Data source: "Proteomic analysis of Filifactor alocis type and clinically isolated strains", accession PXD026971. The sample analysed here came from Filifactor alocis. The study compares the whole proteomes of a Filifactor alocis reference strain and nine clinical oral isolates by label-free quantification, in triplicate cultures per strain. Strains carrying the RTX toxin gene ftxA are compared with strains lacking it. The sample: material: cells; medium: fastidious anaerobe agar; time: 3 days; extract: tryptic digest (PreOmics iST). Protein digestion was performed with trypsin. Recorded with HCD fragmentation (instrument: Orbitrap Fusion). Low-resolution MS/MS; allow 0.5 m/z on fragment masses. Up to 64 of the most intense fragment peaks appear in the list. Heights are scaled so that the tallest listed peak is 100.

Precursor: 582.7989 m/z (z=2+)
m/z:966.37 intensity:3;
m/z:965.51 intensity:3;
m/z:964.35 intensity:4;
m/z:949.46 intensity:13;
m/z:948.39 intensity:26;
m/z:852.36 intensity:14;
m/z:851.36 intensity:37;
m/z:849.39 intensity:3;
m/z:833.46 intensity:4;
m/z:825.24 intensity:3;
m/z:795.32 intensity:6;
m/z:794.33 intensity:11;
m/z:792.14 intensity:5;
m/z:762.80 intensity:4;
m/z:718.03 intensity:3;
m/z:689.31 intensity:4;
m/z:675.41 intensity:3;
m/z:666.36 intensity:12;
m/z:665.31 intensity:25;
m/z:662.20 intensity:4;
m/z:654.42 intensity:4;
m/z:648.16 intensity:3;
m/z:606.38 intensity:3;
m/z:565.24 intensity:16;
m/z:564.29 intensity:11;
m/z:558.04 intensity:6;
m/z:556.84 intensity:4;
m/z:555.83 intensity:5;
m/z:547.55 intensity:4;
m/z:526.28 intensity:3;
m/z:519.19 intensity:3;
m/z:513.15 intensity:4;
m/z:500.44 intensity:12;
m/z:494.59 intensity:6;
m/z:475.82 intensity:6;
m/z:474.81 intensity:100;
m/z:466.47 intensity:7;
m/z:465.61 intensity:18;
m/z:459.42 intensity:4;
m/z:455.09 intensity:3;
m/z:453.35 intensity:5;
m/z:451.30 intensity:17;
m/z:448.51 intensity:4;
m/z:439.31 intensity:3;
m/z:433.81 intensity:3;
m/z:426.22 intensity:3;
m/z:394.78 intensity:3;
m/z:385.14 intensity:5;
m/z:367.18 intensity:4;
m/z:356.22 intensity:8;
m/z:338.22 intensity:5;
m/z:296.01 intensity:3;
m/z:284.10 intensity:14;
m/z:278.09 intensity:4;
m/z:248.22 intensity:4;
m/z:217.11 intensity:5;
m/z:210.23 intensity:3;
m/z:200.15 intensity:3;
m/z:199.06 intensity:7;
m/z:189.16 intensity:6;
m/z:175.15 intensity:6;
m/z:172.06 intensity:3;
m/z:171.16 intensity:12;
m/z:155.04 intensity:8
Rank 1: ESPGETILYR
Conf.: firm, 99%
Modifications: none; Calculated mass: 1163.5823 Da; Mass error: +0.9 ppm; Share of listed intensity explained: 55%; Backbone bonds with an ion: 8 of 9; Neutral mass: 1163.583 Da; Residues whose order the peaks leave open: E1-S2
Fragment ions: 175.15 = y1 | 199.06 = b2-H2O | 217.11 = b2 | 296.01 = b3-H2O | 338.22 = y2 | 451.30 = y3 | 474.81 = y8^2+ | 564.29 = y4 | 665.31 = y5 | 666.36 = y5 isotope | 794.33 = y6 | 795.32 = y6 isotope | 833.46 = y7-H2O | 851.36 = y7 | 852.36 = y7 isotope | 948.39 = y8 | 949.46 = y8 isotope